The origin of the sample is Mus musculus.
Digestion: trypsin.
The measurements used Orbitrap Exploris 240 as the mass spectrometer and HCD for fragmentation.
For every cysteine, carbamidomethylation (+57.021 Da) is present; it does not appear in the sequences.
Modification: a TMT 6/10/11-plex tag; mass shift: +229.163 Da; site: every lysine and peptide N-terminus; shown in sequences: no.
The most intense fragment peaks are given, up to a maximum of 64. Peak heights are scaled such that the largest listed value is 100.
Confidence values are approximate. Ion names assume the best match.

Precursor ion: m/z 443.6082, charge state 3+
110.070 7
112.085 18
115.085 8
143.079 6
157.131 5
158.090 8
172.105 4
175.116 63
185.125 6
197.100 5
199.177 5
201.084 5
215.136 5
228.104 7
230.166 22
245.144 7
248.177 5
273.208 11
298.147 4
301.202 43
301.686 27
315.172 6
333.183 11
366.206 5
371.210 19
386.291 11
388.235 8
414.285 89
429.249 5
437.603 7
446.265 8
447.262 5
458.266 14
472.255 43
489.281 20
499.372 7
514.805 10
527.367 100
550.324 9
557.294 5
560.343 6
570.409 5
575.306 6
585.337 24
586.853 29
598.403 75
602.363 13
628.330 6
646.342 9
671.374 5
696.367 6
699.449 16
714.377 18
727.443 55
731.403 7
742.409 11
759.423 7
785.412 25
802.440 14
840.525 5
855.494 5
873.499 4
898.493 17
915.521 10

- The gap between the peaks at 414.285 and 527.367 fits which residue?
  It works out to 113.082, which fits leucine or isoleucine (L/I) (residue mass 113.084).

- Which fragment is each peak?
  y1 +R 175.116
y3 +GR 388.235
y4 +T 489.281
y4++ 245.144
y5 +L 602.363
y5++ 301.686
y6 +E 731.403
y6++ 366.206
y7 +A 802.440
y8 +L 915.521
y8++ 458.266
y9++ +I 514.805
b1 +A 301.202
b2 +I 414.285
b3 +L 527.367
b4 +A 598.403
b5 +E 727.443
b6 +L 840.525
y1-NH3 158.090
y3-NH3 371.210
y4-NH3 472.255
y5-NH3 585.337
y6-NH3 714.377
y7-NH3 785.412
y8-NH3 898.493
a1 273.208
a2 386.291
a3 499.372
a4 570.409
a5 699.449
prec-H2O+++ 437.603
int LA-CO 157.131
int LA 185.125
int AE 201.084
int LT 215.136
int TGR 315.172
R-NH3 immonium 112.085
tag ion 230.166

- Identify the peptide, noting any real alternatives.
  1. AILAELTGRR (almost certain)